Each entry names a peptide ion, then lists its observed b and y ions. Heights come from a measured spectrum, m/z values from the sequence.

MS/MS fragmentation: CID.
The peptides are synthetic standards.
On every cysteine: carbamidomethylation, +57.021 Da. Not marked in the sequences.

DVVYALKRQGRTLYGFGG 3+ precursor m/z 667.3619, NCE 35
215.10 7 b2
314.17 5 b3
477.23 1 b4
500.21 1 y5
548.27 2 b5
606.32 4 y11^2
643.87 3 b11^2
661.36 4 b6
726.91 11 y13^2
750.94 4 b13^2
762.43 33 y14^2
832.47 11 b14^2
843.96 100 y15^2
860.98 24 b15^2
893.49 86 y16^2
927.47 2 y9
934.51 51 b16^2
963.02 3 b17^2
1055.53 2 y10

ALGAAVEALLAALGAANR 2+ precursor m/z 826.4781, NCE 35
289.16 5 y2
360.20 10 y3
384.22 3 b5
431.24 32 y4
483.29 4 b6
485.30 2 y10^2
488.26 100 y5
585.34 2 y12^2
601.34 39 y6
612.34 7 b7
634.87 3 y13^2
670.39 5 y14^2
672.38 57 y7
683.37 9 b8
705.91 4 y15^2
743.42 48 y8
790.96 4 y17^2
796.46 27 b9
856.50 24 y9
909.54 34 b10
969.58 9 y10
980.58 40 b11
1040.62 7 y11
1051.61 58 b12
1164.70 71 b13
1169.66 11 y12
1221.72 35 b14
1268.73 6 y13
1292.76 13 b15
1339.77 2 y14
1363.79 11 b16
1410.81 2 y15
1477.84 2 b17

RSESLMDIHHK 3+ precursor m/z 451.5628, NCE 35
147.11 4 y1
211.12 1 y3^2
230.61 3 b4^2
244.14 2 b2
267.66 23 y4^2
284.17 12 y2
287.15 1 b5^2
325.17 8 y5^2
352.67 2 b6^2
373.18 9 b3
390.69 16 y6^2
410.19 4 b7^2
421.23 19 y3
460.22 26 b4
466.73 1 b8^2
490.75 3 y8^2
534.31 12 y4
535.26 24 b9^2
555.27 4 y9^2
573.30 100 b5
598.79 2 y10^2
603.79 23 b10^2
649.34 43 y5
704.34 14 b6
780.38 15 y6
819.37 47 b7
932.45 11 b8
1069.51 7 b9

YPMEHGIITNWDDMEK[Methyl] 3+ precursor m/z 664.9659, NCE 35
261.12 9 b2
268.62 2 y4^2
290.17 5 y2
326.14 1 y5^2
329.64 5 b5^2
358.15 4 b6^2
392.16 4 b3
414.69 12 b7^2
419.18 24 y6^2
421.21 24 y3
471.23 44 b8^2
476.20 20 y7^2
521.21 11 b4
521.75 18 b9^2
526.72 39 y8^2
536.24 32 y4
578.78 20 b10^2
583.26 34 y9^2
639.81 14 y10^2
651.27 100 y5
658.27 39 b5
671.82 2 b11^2
715.29 9 b6
729.33 26 b12^2
736.85 7 y12^2
786.84 10 b13^2
801.37 10 y13^2
828.37 64 b7
837.34 88 y6
852.36 4 b14^2
866.89 23 y14^2
915.41 49 y15^2
916.88 22 b15^2
941.45 43 b8
951.39 60 y7
1042.50 8 b9
1052.44 59 y8
1156.55 12 b10
1165.52 12 y9

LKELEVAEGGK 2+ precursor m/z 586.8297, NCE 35
204.13 1 y2
242.19 8 b2
261.16 23 y3
371.23 9 b3
390.20 7 y4
456.76 3 b8^2
461.24 20 y5
466.24 3 y9^2
484.31 8 b4
485.27 2 b9^2
560.30 27 y6
613.36 8 b5
689.35 31 y7
712.42 10 b6
783.46 7 b7
802.43 48 y8
912.50 27 b8
931.47 100 y9
969.53 5 b9
1026.55 9 b10

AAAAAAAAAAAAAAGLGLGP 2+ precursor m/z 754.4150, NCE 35
285.16 2 b4
286.18 14 y3
343.20 29 y4
356.19 2 b5
427.23 9 b6
456.28 15 y5
498.27 12 b7
513.30 59 y6
569.30 23 b8
584.34 41 y7
640.34 45 b9
655.38 73 y8
711.38 100 b10
726.41 70 y9
782.42 72 b11
797.45 49 y10
853.45 64 b12
868.49 30 y11
924.49 51 b13
939.53 22 y12
995.53 90 b14
1010.56 19 y13
1052.55 41 b15
1081.60 6 y14
1152.64 3 y15
1165.63 58 b16
1222.65 54 b17
1223.67 49 y16
1335.74 96 b18
1392.76 56 b19

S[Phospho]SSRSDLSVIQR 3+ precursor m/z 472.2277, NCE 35
175.12 9 y1
208.63 6 y3^2
255.04 4 b2
258.17 14 y4^2
293.11 2 b5^2
301.68 12 y5^2
303.18 19 y2
342.07 3 b3
350.62 7 b6^2
358.23 13 y6^2
407.16 19 b7^2
415.74 14 y7^2
416.26 100 y3
450.68 21 b8^2
459.26 5 y8^2
498.17 3 b4
500.21 22 b9^2
515.33 30 y4
537.31 5 y9^2
556.75 5 b10^2
585.20 2 b5
602.36 38 y5
620.78 8 b11^2
624.34 1 y11^2
700.23 8 b6
715.45 5 y6
813.31 10 b7
830.47 1 y7
900.35 3 b8
999.41 3 b9